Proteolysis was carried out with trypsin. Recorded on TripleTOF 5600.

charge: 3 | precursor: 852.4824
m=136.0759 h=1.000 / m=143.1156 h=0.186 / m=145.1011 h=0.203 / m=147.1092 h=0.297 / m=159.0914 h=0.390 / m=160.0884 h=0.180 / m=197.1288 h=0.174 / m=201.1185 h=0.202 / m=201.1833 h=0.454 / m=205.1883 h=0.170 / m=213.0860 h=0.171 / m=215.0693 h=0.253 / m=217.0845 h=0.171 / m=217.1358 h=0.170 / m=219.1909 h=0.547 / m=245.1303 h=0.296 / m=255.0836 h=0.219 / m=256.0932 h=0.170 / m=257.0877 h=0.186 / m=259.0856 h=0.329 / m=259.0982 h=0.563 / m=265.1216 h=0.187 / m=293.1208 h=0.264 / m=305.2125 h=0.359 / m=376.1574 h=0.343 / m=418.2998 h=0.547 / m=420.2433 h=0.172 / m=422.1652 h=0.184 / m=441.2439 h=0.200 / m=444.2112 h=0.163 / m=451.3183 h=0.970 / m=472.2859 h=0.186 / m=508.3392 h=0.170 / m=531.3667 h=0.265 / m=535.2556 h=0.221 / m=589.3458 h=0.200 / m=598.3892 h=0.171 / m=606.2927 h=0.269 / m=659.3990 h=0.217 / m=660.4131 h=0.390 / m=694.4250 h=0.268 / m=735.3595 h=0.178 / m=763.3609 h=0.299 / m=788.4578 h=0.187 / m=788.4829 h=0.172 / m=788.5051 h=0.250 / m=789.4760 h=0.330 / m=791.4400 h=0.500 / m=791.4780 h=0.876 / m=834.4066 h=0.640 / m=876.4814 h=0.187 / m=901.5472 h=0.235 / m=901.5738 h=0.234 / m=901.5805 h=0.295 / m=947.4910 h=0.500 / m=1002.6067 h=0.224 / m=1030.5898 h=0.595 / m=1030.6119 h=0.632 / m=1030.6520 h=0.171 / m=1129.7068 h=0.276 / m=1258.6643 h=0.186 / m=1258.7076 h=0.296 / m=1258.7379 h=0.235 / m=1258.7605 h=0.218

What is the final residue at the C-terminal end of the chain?
That is lysine (K).

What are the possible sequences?
1. [iTRAQ8plex]-LLEQLEVEYETLPGWK[iTRAQ8plex] [99%]

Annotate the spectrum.
136.0759  imm(Y)
159.0914  imm(W)
305.2125  whole tag
418.2998  b1
451.3183  y1
660.4131  b3
694.4250  y3
788.4829  b4
791.4780  y4
901.5738  b5
1030.6119  b6
1258.7076  b8

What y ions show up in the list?
y1, y3 and y4.

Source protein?
Adenylosuccinate synthetase, chloroplastic (PURA, A0A444ZJY2), residues 425 to 440.

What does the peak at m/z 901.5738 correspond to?
Assignment for m/z 901.5738: b5, i.e. the first 5 residues (LLEQL), charge 1+.

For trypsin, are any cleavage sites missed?
No site was missed.